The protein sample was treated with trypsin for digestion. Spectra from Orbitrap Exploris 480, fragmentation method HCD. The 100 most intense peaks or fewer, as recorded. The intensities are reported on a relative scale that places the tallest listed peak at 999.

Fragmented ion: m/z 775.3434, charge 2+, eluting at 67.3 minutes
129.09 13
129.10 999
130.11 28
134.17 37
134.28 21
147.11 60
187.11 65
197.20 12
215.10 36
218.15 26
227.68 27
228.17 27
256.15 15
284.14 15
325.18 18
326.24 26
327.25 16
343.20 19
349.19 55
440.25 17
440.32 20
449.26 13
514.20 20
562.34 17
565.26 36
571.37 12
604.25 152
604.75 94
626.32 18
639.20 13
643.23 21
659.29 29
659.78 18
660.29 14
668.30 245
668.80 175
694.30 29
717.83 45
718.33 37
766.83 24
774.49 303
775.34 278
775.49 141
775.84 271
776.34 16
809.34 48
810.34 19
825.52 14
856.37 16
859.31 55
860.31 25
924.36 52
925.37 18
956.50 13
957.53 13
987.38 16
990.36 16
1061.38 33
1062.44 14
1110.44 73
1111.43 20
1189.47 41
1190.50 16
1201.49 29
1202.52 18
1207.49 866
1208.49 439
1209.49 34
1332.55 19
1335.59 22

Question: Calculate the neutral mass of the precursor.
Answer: 1548.672 Da, i.e. (m/z − 1.00728) × 2.

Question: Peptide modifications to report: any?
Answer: No, there is none to report.

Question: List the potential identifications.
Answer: DVKPWDDETDMAK [almost certain, 99%]

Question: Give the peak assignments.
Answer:
147.11	y1
218.15	y2
349.19	y3
565.26	y5
694.30	y6
809.34	y7
924.36	y8
1110.44	y9
1207.49	y10
604.25	y10^2
1335.59	y11
668.30	y11^2
717.83	y12^2
215.10	b2
343.20	b3
440.25	b4
856.37	b7
1201.49	b10
1332.55	b11
129.10	y1-H2O
1189.47	y10-H2O
659.29	y11-H2O^2
659.78	y11-NH3^2
325.18	b3-H2O
187.11	a2
766.83	parent-NH3^2
775.34	parent^2
228.17	internal VK
256.15	internal PW-CO
284.14	internal PW
643.23	internal PWDDE
130.11	y1-H2O M+1
604.75	y10^2 M+1
660.29	y11-NH3^2 M+1
668.80	y11^2 M+1
718.33	y12^2 M+1
775.84	parent^2 M+1
810.34	y7 M+1
925.37	y8 M+1
1111.43	y9 M+1
1208.49	y10 M+1
1209.49	y10 M+2

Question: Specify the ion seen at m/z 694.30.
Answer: The ion y6 gives the peak at m/z 694.30; it corresponds to the last 6 residues (ETDMAK), charge 1+.

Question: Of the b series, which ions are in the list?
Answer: b2, b3, b4, b7, b10 and b11.

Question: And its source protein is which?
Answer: Elongation factor 1-beta (EEF1B2, P24534), residues 145 to 157.